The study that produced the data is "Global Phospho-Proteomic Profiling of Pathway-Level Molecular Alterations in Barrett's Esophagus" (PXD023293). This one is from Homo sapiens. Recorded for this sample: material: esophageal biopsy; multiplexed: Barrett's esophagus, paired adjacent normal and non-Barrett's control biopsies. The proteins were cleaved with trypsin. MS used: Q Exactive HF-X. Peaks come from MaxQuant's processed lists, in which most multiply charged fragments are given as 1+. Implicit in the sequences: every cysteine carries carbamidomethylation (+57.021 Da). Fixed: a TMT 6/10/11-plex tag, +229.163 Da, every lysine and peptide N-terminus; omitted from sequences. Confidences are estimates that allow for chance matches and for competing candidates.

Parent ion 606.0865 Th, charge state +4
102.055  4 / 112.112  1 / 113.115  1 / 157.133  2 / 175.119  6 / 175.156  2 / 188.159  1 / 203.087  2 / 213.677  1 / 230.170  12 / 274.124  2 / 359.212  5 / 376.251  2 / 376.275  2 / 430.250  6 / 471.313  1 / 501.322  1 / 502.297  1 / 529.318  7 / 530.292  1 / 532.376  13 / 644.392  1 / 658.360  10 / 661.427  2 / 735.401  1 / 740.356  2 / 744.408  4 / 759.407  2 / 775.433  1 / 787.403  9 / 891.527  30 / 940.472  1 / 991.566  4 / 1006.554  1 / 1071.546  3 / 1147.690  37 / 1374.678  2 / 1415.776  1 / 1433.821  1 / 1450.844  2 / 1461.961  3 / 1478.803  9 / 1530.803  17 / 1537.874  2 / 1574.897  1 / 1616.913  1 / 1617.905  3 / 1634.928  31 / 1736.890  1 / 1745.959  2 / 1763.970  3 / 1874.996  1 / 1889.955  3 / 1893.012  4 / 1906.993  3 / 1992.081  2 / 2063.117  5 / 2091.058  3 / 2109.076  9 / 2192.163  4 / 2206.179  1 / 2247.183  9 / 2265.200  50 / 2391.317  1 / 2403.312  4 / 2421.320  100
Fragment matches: 175.119: y1 +R, 532.376: y2 +K, 891.527: y5 +VME, 1006.554: y6 +D, 1450.844: y8 +SK, 1537.874: y9 +S, 1634.928: y10 +P, 1763.970: y11 +E, 1893.012: y12 +E, 1992.081: y13 +V, 2063.117: y14 +A, 359.212: b1 +E, 430.250: b2 +A, 529.318: b3 +V, 658.360: b4 +E, 787.403: b5 +E, 1415.776: b9, 1530.803: b10 +D, 1889.955: b13 +VME, 644.392: y3-NH3, 775.433: y4-NH3, 1433.821: y8-NH3, 1616.913: y10-H2O, 1617.905: y10-NH3, 1745.959: y11-H2O, 1874.996: y12-H2O, 501.322: a3, 759.407: a5, 2421.320: precursor, 744.408: internal PSSKD, 102.055: Imm-E, 230.170: whole tag
Assignment: EAVEEPSSKDVMEKR
Reliability: 0.99
Modifications: only the fixed ones | Elemental formula: C95[13C]12H180N23[15N]3O34S | Monoisotopic mass: 2420.3190 Da | Intensity explained: 63% | Order taken from the database: S8-K9, V11-E13